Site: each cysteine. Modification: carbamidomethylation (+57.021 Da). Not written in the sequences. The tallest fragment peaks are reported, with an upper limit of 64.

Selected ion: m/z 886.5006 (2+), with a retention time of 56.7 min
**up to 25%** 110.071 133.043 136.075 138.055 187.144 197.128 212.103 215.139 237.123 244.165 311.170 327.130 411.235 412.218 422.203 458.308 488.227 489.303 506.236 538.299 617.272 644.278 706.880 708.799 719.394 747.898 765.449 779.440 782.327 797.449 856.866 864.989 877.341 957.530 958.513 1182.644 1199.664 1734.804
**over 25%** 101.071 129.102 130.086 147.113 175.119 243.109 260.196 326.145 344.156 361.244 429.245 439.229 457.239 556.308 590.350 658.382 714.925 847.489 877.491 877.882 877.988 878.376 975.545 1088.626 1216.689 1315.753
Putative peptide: GGQTIVQLQKETGATIK
Conf.: near certain
Mods: none
Calculated mass: 1770.9840 Da
Precursor mass error: +1.5 ppm
Bond coverage: 13 of 16
Residues the ladder does not order: G1-Q3, G13-A14
Assignments: y1 at 147.113, y2 at 260.196, y3 at 361.244, y5 at 489.303, y6 at 590.350, y7 at 719.394, y8 at 847.489, y9 at 975.545, y10 at 1088.626, y11 at 1216.689, y12 at 1315.753, y12++ at 658.382, y13++ at 714.925, y14++ at 765.449, b3 at 243.109, b4 at 344.156, b5 at 457.239, b6 at 556.308, b8 at 797.449, b11 at 1182.644, y1-H2O at 129.102, y1-NH3 at 130.086, y9-H2O at 957.530, y9-NH3 at 958.513, y11-NH3 at 1199.664, b4-H2O at 326.145, b4-NH3 at 327.130, b5-H2O at 439.229, b6-H2O at 538.299, b8-H2O at 779.440, b15-H2O++ at 747.898, a5 at 429.245, parent-H2O++ at 877.491, parent-NH3++ at 877.988, int TI-CO at 187.144, int TI-H2O at 197.128, int TI at 215.139, immonium Q at 101.071

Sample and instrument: The sample was prepared from Homo sapiens. Recorded for this sample: method: strong cation exchange fractionation; extract: strong cation exchange peptide fraction; fraction: SCX fraction 5. Proteolytic enzyme: trypsin. Which fragmentation method? HCD.